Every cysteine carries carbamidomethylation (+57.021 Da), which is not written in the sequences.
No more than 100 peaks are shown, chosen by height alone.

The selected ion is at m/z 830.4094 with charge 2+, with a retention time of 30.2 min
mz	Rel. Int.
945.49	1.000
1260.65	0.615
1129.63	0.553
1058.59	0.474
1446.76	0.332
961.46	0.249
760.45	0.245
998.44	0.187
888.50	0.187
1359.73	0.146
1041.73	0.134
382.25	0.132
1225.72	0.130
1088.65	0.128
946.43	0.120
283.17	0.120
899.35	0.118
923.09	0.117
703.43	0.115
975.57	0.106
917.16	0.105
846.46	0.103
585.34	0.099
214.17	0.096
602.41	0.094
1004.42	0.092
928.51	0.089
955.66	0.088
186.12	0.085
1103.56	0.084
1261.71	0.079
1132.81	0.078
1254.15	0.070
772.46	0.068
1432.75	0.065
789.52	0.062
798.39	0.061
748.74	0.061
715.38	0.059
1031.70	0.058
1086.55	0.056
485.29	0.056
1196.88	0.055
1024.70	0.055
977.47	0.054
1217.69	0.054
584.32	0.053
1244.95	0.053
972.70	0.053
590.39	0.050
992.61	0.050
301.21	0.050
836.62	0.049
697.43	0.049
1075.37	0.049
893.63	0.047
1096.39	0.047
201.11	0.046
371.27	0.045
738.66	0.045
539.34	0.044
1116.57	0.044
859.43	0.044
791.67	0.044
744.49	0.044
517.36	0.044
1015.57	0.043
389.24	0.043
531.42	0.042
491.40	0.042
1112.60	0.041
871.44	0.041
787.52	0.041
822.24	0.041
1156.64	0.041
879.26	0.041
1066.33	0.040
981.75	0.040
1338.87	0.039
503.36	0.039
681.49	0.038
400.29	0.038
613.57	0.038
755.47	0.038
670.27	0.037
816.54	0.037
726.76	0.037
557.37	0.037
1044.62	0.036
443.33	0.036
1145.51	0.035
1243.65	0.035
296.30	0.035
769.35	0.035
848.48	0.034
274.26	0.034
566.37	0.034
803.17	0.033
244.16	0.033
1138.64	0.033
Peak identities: y2+ (274.26); y4+ (517.36); y6+ (703.43); y7+ (760.45); y8+ (888.50); y9+ (945.49); y10+ (1058.59); y11+ (1129.63); y12+ (1260.65); y13+ (1359.73); y14+ (1446.76); b2+ (214.17); b3+ (301.21); b4+ (400.29); b5+ (531.42); b6+ (602.41); b7+ (715.38); b8+ (772.46); y8-NH3+ (871.44); y9-NH3+ (928.51); y11-NH3+ (1112.60); y12-NH3+ (1243.65); b3-H2O+ (283.17); b4-H2O+ (382.25); b6-H2O+ (584.32); b6-NH3+ (585.34); b7-H2O+ (697.43); b8-NH3+ (755.47); a2+ (186.12); a5+ (503.36); a8+ (744.49); y9+ isotope (946.43); y12+ isotope (1261.71)
Top hit: NVSVMAIGQGGENEVR
Reliability: 99%
Modifications: none
Formula: C67H114N22O25S
Calculated monoisotopic mass: 1658.8046 Da
Precursor mass error: -0.2 ppm
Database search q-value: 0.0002

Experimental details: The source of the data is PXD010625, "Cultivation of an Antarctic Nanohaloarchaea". Experimental condition: run type: fraction series; organism: Candidatus Nanohaloarchaeum antarcticus with Halorubrum lacusprofundi (enrichment co-culture); material: cells (whole cell protein extract); extract: SDS-PAGE gel slice, in-gel trypsin digest; fraction: gel slice 95-175 kDa. The enzyme used for digestion was trypsin. Which instrument? Orbitrap Fusion Lumos. Expect fragment mass errors of up to 0.5 m/z.